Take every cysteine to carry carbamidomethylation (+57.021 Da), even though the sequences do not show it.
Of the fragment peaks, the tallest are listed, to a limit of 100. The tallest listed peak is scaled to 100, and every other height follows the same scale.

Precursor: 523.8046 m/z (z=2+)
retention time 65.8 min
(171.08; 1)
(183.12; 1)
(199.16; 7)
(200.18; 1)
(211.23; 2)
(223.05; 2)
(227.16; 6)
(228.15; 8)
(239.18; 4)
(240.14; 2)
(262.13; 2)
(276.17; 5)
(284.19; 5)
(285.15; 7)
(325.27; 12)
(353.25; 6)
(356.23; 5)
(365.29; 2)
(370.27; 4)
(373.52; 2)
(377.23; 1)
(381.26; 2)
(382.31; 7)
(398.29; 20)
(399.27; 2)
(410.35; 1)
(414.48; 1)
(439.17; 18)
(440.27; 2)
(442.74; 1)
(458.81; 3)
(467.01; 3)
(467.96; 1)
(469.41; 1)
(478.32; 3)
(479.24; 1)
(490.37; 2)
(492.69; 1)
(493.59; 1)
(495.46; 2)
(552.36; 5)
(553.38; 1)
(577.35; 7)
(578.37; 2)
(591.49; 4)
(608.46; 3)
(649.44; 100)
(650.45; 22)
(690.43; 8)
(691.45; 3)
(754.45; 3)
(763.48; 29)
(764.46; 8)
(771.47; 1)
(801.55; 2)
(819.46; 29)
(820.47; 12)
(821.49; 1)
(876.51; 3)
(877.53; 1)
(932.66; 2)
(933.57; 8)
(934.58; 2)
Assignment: LGLNPLYTR 99%
Monoisotopic mass: 1045.5920 Da; Share of listed intensity explained: 66%; Bond coverage: 7 of 8; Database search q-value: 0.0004; From protein: Uridine phosphorylase (deoD, Q601A5); Position in protein: 145-153; Order taken from the database: T8-R9
Identified fragments:
276.17 → y2
284.19 → b3
325.27 → y5++
370.27 → a4
381.26 → b4-NH3
382.31 → y6++
398.29 → b4
399.27 → b4 13C
439.17 → y3
440.27 → y3 13C
478.32 → b5-NH3
479.24 → b5-NH3 13C
495.46 → b5
552.36 → y4
553.38 → y4 13C
591.49 → b6-NH3
608.46 → b6
649.44 → y5
650.45 → y5 13C
754.45 → b7-NH3
763.48 → y6
764.46 → y6 13C
876.51 → y7
877.53 → y7 13C
933.57 → y8
934.58 → y8 13C

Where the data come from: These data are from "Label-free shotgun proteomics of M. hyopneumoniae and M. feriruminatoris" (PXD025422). Organisms in this study: Mesomycoplasma hyopneumoniae 232 and Mycoplasma feriruminatoris. Recorded for this sample: strain: 232; material: cells; medium: Hayflick medium without glucose with 0.5% sodium pyruvate; time: 48 h growth. The peptides come from proteins digested with trypsin. Which instrument and fragmentation? LTQ Orbitrap Velos and CID. Fragment tolerance: 0.5 m/z.